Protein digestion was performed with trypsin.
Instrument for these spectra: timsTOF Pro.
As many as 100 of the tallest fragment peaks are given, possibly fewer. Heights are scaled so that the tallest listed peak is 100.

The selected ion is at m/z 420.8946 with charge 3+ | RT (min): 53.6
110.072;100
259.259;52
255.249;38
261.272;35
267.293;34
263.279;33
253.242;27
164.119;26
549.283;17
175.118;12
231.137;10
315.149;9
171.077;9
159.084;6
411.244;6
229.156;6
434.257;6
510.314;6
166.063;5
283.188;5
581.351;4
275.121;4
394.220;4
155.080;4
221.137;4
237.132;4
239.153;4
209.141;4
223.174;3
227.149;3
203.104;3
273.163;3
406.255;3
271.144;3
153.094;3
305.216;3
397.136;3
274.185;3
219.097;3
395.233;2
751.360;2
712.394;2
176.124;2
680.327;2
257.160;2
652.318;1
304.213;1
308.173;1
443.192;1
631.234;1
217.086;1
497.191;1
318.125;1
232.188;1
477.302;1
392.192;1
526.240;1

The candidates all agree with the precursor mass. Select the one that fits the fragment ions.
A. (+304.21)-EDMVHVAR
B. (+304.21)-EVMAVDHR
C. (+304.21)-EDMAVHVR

C
Matched b and y ion counts: 6 for A, 2 for B and 10 for C.

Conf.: almost certain
What each peak is: Imm-H 110.07, b(2) 549.28, y(1) 175.12, y(3) 411.24, b(1) 434.26, y(4) 510.31, y(5) 581.35, y(3)-NH3 394.22, a(1) 406.26, whole tag 305.22, y(2) 274.19, b(4) 751.36, y(6) 712.39, b(3) 680.33, y(2)-NH3 257.16, a(3) 652.32, int(AVH) 308.17